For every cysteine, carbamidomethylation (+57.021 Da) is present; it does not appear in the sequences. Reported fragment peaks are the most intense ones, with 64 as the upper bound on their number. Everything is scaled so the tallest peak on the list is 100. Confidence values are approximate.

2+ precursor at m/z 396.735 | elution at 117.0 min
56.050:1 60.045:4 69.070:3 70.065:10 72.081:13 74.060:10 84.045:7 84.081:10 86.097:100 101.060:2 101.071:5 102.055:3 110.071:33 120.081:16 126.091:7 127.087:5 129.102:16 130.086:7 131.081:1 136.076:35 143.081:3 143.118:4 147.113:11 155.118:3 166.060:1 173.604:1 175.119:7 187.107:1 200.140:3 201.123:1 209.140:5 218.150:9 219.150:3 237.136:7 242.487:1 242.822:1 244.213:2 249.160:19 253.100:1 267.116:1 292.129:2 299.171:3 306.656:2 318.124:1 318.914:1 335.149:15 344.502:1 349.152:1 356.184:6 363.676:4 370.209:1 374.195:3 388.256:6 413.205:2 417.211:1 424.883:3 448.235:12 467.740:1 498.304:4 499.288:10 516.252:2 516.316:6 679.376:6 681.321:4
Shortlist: {"LYQGIAK": "99%"}
Chemical formula: C37H61N9O10; Order taken from the database: G4-I5
Fragment matches: 147.113 [y(1)], 218.150 [y(2)], 388.256 [y(4)], 516.316 [y(5)], 679.376 [y(6)], 129.102 [y(1)-H2O], 130.086 [y(1)-NH3], 200.140 [y(2)-H2O], 201.123 [y(2)-NH3], 499.288 [y(5)-NH3], 249.160 [a(2)], 292.129 [YQ internal], 299.171 [QGI internal], 349.152 [YQG internal], 370.209 [QGIA internal], 84.045 [Q-NH3 immonium], 84.081 [K-NH3 immonium], 86.097 [L/I immonium], 101.071 [Q immonium], 136.076 [Y immonium]

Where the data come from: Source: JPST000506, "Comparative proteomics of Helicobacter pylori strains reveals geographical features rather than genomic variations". The sample: organism: Helicobacter pylori. Cleavage enzyme: trypsin.